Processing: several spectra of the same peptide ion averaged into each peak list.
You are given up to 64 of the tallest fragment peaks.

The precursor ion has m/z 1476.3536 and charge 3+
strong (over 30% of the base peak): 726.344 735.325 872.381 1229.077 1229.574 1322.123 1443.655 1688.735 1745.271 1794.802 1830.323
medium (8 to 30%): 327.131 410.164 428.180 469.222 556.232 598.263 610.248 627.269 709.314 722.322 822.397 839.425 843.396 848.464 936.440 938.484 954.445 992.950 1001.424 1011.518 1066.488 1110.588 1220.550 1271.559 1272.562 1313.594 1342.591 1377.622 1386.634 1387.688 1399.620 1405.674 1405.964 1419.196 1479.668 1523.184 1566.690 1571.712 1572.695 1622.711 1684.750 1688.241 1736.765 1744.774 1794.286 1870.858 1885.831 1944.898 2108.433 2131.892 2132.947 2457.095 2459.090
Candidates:
1) VLPDNTQAVIDESSWQWPEVFN[Deamidated]WLQTAGNVEHHEMYR, probability 75%
2) VLPDNTQAVIDESSWQ[Deamidated]WPEVFNWLQTAGNVEHHEMYR, probability 25%
Source protein: Phosphoribosylformylglycinamidine cyclo-ligase (purM, P08178)
Fragment ions (first sequence):
  327.131 internal PDN
  428.180 y(6)-NH3²⁺
  469.222 y(3)
  556.232 internal PDNTQ
  598.263 y(4)
  627.269 y(10)-H2O²⁺
  722.322 y(12)²⁺
  735.325 y(5)
  822.397 b(8)-NH3
  839.425 b(8)
  872.381 y(6)
  938.484 b(9)
  1001.424 y(7)
  1220.550 y(20)-H2O²⁺
  1229.574 y(20)²⁺
  1271.559 y(10)
  1272.562 y(10) iso1
  1313.594 y(21)-H2O²⁺
  1342.591 y(11)
  1377.622 y(22)-H2O²⁺
  1386.634 y(22)²⁺
  1443.655 y(12)
  1479.668 y(23)²⁺
  1523.184 y(24)²⁺
  1566.690 y(25)²⁺
  1571.712 y(13)
  1572.695 y(13) iso1
  1622.711 y(26)-NH3²⁺
  1684.750 y(14)
  1688.735 y(27)²⁺
  1736.765 y(28)-NH3²⁺
  1745.271 y(28)²⁺
  1794.802 y(29)²⁺
  1830.323 y(30)²⁺
  1870.858 y(15)
  1885.831 y(31)-NH3²⁺
  1944.898 y(32)²⁺
  2132.947 y(17)

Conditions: Species of origin: Escherichia coli. The technique used to fragment the peptides was HCD.